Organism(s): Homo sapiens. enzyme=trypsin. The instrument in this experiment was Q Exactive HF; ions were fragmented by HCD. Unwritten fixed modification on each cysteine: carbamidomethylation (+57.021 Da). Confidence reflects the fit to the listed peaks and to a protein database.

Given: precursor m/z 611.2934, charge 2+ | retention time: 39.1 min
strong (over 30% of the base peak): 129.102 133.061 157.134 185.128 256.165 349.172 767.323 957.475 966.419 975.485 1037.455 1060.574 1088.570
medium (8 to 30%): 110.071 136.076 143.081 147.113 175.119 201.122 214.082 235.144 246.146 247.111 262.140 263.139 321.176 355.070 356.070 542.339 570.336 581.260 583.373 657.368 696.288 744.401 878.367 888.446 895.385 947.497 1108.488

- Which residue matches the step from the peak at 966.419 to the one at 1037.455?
  Observed difference: 71.036. Matching residue: alanine (A). Residue mass: 71.037.

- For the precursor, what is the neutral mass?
  The neutral mass is 1220.572 Da, from (m/z − 1.00728) × 2.

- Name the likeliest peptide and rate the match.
  #1 LAAAQADMESSK (0.99)

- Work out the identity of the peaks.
  b2+ at 185.128, a2+ at 157.134, b3+ at 256.165, y7+ at 767.323, y10+ at 1037.455, y9+ at 966.419, y1-H2O+ at 129.102, y1+ at 147.113, y5+ at 581.260, y8+ at 895.385, y3+ at 321.176, y6+ at 696.288, y11+ at 1108.488

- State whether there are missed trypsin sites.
  There are none.

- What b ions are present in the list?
  b2 and b3.

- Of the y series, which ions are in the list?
  y1, y3, y5, y6, y7, y8, y9, y10 and y11.

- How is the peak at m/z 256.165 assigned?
  The ion b3+ gives the peak at m/z 256.165; it corresponds to the first 3 residues (LAA), charge 1+.